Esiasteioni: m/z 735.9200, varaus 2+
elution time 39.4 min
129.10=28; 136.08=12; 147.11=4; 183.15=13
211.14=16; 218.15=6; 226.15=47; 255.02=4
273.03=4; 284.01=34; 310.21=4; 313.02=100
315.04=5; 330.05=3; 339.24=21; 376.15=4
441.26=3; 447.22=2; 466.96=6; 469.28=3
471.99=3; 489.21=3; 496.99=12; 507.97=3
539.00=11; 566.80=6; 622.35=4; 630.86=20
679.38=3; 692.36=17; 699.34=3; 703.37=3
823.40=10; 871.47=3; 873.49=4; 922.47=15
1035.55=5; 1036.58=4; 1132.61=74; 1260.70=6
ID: IPKPIVMPDYVAK (confidence 0.99)
PTMs: none
Calculated monoisotopic mass: 1469.8316 Da
Precursor error: -4.2 ppm
Matched intensity: 60%
Backbone bonds with an ion: 9 of 12
Source protein: MARVEL domain-containing protein 2 (MARVELD2, Q8N4S9)
Position in protein: 433-445
Taxon: Homo sapiens
Peak labels: 129.10 -> y1-H2O; 136.08 -> imm. Y; 147.11 -> y1; 183.15 -> a2; 211.14 -> b2; 218.15 -> y2; 226.15 -> internal PK; 310.21 -> internal PIV; 339.24 -> b3; 376.15 -> internal PDY; 566.80 -> y10++; 622.35 -> y11-NH3++; 630.86 -> y11++; 679.38 -> y12++; 692.36 -> y6; 823.40 -> y7; 922.47 -> y8; 1035.55 -> y9; 1132.61 -> y10; 1260.70 -> y11

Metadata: The sample was obtained from Homo sapiens. These are HCD spectra.